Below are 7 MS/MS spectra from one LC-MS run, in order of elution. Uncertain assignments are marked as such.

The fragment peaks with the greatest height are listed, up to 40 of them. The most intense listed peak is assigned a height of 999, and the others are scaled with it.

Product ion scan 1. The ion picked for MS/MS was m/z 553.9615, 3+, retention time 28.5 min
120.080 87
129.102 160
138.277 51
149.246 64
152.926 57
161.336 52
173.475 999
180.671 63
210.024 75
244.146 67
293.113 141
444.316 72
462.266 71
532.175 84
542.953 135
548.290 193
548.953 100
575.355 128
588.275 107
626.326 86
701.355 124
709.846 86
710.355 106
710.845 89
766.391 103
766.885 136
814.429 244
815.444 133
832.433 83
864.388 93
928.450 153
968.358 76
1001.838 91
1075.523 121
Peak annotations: 626.326 y5 | 928.450 y8 | 1075.523 y9 | 709.846 y12²⁺ | 766.391 y13²⁺ | 129.102 y1-H2O | 710.355 y6-NH3 | 548.290 parent-NH3³⁺ | 120.080 imm F
Peptide call: KLTEIFNSTHENVK
Chance of being right: 0.90
Mass error: -0.1 ppm; Protein: Glycerol-3-phosphate dehydrogenase [NAD(+)] (gpd2, B6JX87)

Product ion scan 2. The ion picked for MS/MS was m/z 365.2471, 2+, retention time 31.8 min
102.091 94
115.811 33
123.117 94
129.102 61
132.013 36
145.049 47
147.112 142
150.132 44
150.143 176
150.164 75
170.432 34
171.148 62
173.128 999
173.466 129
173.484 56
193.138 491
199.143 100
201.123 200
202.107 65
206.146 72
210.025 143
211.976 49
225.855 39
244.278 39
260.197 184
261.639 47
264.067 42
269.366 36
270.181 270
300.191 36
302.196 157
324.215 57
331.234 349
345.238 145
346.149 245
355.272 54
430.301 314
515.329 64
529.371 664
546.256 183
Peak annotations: 147.112 y1 | 260.197 y2 | 331.234 y3 | 430.301 y4 | 529.371 y5 | 201.123 b2 | 300.191 b3 | 129.102 y1-H2O | 173.128 a2 | 171.148 internal VV-CO | 199.143 internal VV | 270.181 internal VVA
Peptide call: SLVVALK
Chance of being right: 0.80

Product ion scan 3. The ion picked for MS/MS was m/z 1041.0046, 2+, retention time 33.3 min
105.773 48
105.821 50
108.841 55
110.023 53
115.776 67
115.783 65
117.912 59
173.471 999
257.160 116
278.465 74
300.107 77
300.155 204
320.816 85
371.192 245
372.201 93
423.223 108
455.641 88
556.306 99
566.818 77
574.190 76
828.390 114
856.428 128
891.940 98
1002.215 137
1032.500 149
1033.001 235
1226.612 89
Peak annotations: 423.223 y3 | 300.155 b3 | 371.192 b4 | 556.306 b6 | 1032.500 parent-NH3²⁺ | 257.160 internal AGK | 1033.001 parent-NH3²⁺ M+1
Peptide call: DALAGKPSDASTSAESAVFEK
Chance of being right: 0.90
Mass error: -0.7 ppm; Protein: Ataxin-2 (ath1, B6K0C3)

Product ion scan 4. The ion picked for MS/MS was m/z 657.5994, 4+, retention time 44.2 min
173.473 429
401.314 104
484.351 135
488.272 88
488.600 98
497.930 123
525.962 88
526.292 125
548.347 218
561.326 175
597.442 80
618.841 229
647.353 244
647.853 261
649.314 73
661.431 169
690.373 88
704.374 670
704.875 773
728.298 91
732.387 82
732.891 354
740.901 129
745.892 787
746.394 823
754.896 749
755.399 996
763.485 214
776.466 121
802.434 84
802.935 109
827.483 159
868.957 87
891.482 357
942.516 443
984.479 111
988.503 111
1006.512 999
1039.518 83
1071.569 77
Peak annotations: nothing assigned
Peptide call: unknown

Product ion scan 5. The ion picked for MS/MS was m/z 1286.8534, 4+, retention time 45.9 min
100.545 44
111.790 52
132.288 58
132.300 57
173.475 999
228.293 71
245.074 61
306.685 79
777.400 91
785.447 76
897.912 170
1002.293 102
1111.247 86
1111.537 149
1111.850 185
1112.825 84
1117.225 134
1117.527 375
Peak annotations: nothing assigned
Peptide call: unassigned

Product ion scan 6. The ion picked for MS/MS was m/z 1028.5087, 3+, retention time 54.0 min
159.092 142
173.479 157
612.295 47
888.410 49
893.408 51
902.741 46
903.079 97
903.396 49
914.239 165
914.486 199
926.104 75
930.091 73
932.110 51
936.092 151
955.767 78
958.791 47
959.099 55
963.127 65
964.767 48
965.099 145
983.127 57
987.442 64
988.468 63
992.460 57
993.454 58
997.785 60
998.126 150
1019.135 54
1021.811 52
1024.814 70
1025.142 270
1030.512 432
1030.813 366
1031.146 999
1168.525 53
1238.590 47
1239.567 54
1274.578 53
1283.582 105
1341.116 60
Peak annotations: nothing assigned
Peptide call: no peptide assigned

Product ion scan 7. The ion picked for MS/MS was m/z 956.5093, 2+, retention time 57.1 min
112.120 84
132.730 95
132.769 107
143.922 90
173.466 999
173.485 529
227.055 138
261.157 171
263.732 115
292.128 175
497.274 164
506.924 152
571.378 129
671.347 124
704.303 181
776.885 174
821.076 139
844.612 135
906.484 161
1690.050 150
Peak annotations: 571.378 y5 | 906.484 y8 | 776.885 y14²⁺ | 261.157 b2
Peptide call: LFVPESSFVGYDPIITK
Chance of being right: 0.90
Mass error: +0.6 ppm; Protein: alpha-1,3-glucan synthase (ags1, B6K1I6)

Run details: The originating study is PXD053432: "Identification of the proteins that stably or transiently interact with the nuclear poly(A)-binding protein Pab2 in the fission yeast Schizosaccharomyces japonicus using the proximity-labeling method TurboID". Species of origin: Schizosaccharomyces japonicus. Sample conditions: material: vegetative cells; genotype: Pab2-TurboID fusion; treatment: bait: Pab2-TurboID proximity labeling; extract: streptavidin enrichment of biotinylated proteins. Digestion protease: trypsin. Data were collected with HCD fragmentation on Orbitrap Fusion.